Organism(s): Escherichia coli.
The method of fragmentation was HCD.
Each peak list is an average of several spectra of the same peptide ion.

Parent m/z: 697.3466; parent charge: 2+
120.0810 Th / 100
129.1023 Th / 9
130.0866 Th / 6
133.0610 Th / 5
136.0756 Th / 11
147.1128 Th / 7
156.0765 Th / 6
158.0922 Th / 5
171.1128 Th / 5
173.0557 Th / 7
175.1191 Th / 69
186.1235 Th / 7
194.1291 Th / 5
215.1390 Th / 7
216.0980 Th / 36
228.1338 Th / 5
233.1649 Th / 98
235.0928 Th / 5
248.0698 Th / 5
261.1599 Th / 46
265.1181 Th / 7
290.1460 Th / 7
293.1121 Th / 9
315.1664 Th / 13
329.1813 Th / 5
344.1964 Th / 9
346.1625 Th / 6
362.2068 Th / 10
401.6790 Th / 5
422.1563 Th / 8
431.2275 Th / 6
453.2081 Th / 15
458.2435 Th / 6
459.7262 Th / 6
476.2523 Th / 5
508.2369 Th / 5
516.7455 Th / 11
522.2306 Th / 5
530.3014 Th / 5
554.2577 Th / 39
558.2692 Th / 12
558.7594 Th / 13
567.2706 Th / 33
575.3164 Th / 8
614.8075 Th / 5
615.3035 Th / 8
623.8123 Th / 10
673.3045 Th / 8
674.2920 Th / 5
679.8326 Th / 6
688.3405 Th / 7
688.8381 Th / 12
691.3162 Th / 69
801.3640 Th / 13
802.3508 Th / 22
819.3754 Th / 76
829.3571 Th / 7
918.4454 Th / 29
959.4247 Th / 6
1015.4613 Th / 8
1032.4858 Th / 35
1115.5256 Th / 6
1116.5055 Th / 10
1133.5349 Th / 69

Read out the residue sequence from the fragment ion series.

Precursor record: m/z 697.3466 | charge 2+ | neutral mass 1392.679 Da.

y ladder (C-terminus first), start = water + proton (19.018):
y1 175.1191: +156.1013 = R
y2 290.1460: +115.0269 = D
y3 453.2081: +163.0621 = Y
y4 554.2577: +101.0496 = T
y5 691.3162: +137.0585 = H
y6 819.3754: +128.0592 = Q
y7 918.4454: +99.0700 = V
y8 1032.4858: +114.0404 = N
y9 1133.5349: +101.0491 = T
Taking the last y ion from MH+ leaves 260.15 = a gap that fits F + L/I (order open)

In the b series, reading runs from the N-terminus and begins at a proton (1.007):
b2 261.1599: +260.1526 = a gap that fits F + L/I (order open)
b3 362.2068: +101.0469 = T
b4 476.2523: +114.0455 = N
b5 575.3164: +99.0641 = V

Result: (260.1526 Da)TNVQHTYDR, incomplete where a mass is shown.

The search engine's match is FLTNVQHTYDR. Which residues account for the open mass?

The gap of 260.1526 is FL, calculated 260.152.
The whole peptide comes to 1392.679 Da, against 1392.679 measured.

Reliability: very strong, 99%
Ion assignments:
ion	m/z
immonium F	120.08
immonium Y	136.08
y1-NH3+	158.09
y1+	175.12
int. LT	215.14
int. TN	216.10
int. VQ	228.13
a2+	233.16
b2+	261.16
int. TY	265.12
y2+	290.15
int. TNV	315.17
int. LTN	329.18
b3-H2O+	344.20
y5++	346.16
b3+	362.21
y6-NH3++	401.68
y3+	453.21
b4-H2O+	458.24
y7++	459.73
b4+	476.25
y8-NH3++	508.24
y8++	516.75
y4+	554.26
y9-H2O++	558.27
y9-NH3++	558.76
y9++	567.27
b5+	575.32
y10-H2O++	614.81
y10-NH3++	615.30
y10++	623.81
y5-H2O+	673.30
y5-NH3+	674.29
prec-H2O++	688.34
prec-NH3++	688.84
y5+	691.32
y6-H2O+	801.36
y6-NH3+	802.35
y6+	819.38
y7+	918.45
y8-NH3+	1015.46
y8+	1032.49
y9-H2O+	1115.53
y9-NH3+	1116.51
y9+	1133.53